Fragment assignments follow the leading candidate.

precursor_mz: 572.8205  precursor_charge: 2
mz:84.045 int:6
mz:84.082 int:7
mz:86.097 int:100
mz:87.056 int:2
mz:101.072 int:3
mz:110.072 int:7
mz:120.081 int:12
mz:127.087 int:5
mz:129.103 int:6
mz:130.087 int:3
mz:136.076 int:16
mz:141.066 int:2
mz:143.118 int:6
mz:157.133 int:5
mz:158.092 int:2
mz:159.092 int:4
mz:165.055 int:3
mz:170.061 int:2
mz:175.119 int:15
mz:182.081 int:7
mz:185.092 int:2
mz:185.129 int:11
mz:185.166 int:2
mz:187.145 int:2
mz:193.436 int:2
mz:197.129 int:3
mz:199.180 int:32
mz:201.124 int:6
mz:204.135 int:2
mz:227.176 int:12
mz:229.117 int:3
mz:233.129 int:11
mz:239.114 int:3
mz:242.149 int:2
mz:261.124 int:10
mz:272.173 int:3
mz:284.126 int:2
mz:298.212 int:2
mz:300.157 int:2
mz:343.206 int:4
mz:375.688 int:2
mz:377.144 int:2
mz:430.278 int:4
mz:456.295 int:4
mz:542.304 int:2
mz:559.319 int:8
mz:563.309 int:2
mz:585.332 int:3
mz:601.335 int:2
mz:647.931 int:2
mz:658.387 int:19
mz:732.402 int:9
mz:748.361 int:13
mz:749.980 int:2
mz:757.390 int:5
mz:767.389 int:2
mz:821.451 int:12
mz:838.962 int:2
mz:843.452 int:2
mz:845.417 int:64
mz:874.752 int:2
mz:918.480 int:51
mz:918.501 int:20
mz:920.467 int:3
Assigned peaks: y1 175.119, y3 343.206, y4 456.295, y5 585.332, y6 732.402, y8 918.480, b2 227.176, b3 298.212, y1-17 158.092, b5-18 542.304, a2 199.180, internal-LA-28 157.133, internal-LA 185.129, internal-LAD 300.157, imm E-18 84.045, imm L/I 86.097, imm F 120.081
Best hit: LLADFELPAR, 0.99
PTMs: none
Chemical formula: C53H85N13O15
Monoisotopic mass: 1143.6288 Da
Precursor mass error: -2.1 ppm
Share of listed intensity explained: 48%
Measured neutral mass: 1143.626 Da
Order not fixed by the main ion series: P8-A9

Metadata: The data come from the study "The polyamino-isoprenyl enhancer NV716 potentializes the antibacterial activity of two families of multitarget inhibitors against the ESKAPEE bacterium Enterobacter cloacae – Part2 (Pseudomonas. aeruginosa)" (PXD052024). Sampled organism(s): Pseudomonas aeruginosa BWHPSA046. The sample: strain: PAO1; material: total cell lysate; extract: streptavidin enrichment of desthiobiotin-clicked proteins. Digestion enzyme: trypsin. What were the spectra measured on? Q Exactive Plus. Fragment peaks have been charge-reduced to 1+ wherever their charge could be determined.